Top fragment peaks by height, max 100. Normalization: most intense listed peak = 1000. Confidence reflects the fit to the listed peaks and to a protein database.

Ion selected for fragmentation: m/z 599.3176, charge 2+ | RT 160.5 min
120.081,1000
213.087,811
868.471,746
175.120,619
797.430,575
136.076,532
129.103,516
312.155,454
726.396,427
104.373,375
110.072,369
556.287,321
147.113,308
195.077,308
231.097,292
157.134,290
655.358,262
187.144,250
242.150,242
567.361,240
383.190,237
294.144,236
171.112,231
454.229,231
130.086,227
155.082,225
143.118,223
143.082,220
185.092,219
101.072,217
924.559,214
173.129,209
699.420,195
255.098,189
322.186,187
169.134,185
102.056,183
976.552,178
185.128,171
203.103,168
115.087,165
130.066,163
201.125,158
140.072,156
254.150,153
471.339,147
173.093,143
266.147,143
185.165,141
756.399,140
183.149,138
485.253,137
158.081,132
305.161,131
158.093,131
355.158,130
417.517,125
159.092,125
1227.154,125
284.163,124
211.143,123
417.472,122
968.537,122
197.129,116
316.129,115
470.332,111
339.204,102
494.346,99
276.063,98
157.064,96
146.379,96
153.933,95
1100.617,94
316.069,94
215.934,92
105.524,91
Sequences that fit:
#1 ETVAAAVAYFR (prob. 99%)
Modified residues: none
Chemical formula: C55H84N14O16
Calculated mass: 1196.6190 Da
Error: +1.4 ppm
Share of listed intensity explained: 51%
Backbone bonds with an ion: 9 of 10
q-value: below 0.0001
Protein match: NAD(P)H-binding protein, PF13460 family (L490_4995, A0ABR4RFM6)
Species: Bordetella bronchiseptica
Neutral mass: 1196.621 Da
Residues whose order the peaks leave open: E1-T2
Fragment annotation: y1 (175.120), y2 (322.186), y3 (485.253), y4 (556.287), y5 (655.358), y6 (726.396), y7 (797.430), y8 (868.471), b2 (231.097), y1-NH3 (158.093), y2-NH3 (305.161), b2-H2O (213.087), b3-H2O (312.155), b4-H2O (383.190), b5-H2O (454.229), a1 (102.056), a2 (203.103), internal AA-CO (115.087), internal AA (143.082), internal VA-CO (143.118), internal VA (171.112), internal TV-CO (173.129), internal TV (201.125), internal VAA (242.150), F immonium (120.081), Y immonium (136.076)

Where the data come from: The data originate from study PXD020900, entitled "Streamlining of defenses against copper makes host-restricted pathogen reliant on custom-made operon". The specimen is from Bordetella bronchiseptica. Sample conditions: material: cells; medium: Stainer-Scholte medium. The protein sample was treated with trypsin for digestion. Instrument of acquisition: Q Exactive.